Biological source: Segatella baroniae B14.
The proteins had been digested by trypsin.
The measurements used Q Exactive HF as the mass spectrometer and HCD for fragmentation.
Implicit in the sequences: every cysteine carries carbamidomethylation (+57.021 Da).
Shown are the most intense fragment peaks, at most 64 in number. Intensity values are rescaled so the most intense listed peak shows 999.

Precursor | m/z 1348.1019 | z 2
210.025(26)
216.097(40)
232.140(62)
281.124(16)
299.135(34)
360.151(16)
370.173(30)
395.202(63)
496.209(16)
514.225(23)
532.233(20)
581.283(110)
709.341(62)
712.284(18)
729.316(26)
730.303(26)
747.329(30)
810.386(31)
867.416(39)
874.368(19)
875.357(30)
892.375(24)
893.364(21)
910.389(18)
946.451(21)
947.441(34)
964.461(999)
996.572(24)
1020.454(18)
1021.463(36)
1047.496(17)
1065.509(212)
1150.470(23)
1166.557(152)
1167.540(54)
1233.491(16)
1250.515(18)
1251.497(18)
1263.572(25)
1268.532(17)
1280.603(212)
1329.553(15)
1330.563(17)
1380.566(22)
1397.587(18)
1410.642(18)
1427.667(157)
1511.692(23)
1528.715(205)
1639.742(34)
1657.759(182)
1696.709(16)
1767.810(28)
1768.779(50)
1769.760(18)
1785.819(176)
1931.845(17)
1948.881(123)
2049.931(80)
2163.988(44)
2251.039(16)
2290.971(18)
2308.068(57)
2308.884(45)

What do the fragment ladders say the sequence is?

Precursor: m/z 1348.1019; charge: 2+; neutral mass: 2694.189 Da.

y series, reading in from the C-terminus, initial value water plus a proton (19.018):
y2 232.140: +213.122 = a gap that could be G + R, or N + V
y3 395.202: +163.062 = Y
y4 581.283: +186.081 = W
y5 709.341: +128.058 = Q
y6 810.386: +101.045 = T
y7 867.416: +57.030 = G
y8 964.461: +97.045 = P
y9 1065.509: +101.048 = T
y10 1166.557: +101.048 = T
y11 1280.603: +114.046 = N
y12 1427.667: +147.064 = F
y13 1528.715: +101.048 = T
y14 1657.759: +129.044 = E
y15 1785.819: +128.060 = Q
y16 1948.881: +163.062 = Y
y17 2049.931: +101.050 = T
y18 2163.988: +114.057 = N
Last y ion to MH+: 531.21 = residues not identified by this step

b series (read from the N-terminus; start 1.007, a proton):
b2 216.097: +215.090 = a gap that could be N + T, or Q + S
b 532.233: +316.136 = a gap that could be C(+57.02) + R
b 747.329: +215.096 = a gap that could be N + T, or Q + S
b 910.389: +163.060 = Y
b 1268.532: +358.143 = residues not identified by this step

From these steps alone: [gap 215.090][gap 316.136]NTYQETFNTTPGTQWY[gap 213.122].

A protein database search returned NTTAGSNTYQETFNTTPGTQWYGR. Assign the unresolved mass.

215.090: NT, 215.091 by calculation
316.136: TAGS, 316.138 by calculation
213.122: GR, 213.123 by calculation
Its calculated mass is 2694.195 Da, and the precursor gives 2694.189.

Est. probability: 99%
Peak assignments: 232.140 y2, 395.202 y3, 581.283 y4, 709.341 y5, 810.386 y6, 867.416 y7, 964.461 y8, 1065.509 y9, 1166.557 y10, 1280.603 y11, 1427.667 y12, 1528.715 y13, 1657.759 y14, 1785.819 y15, 1948.881 y16, 2049.931 y17, 2163.988 y18, 216.097 b2, 532.233 b6, 747.329 b8, 910.389 b9, 1268.532 b12, 946.451 y8-18, 947.441 y8-17, 1047.496 y9-18, 1263.572 y11-17, 1410.642 y12-17, 1511.692 y13-17, 1639.742 y14-18, 1767.810 y15-18, 1768.779 y15-17, 1931.845 y16-17, 299.135 b3-18, 370.173 b4-18, 514.225 b6-18, 729.316 b8-18, 730.303 b8-17, 892.375 b9-18, 893.364 b9-17, 1150.470 b11-17, 1397.587 b13-18, 360.151 internal GSNT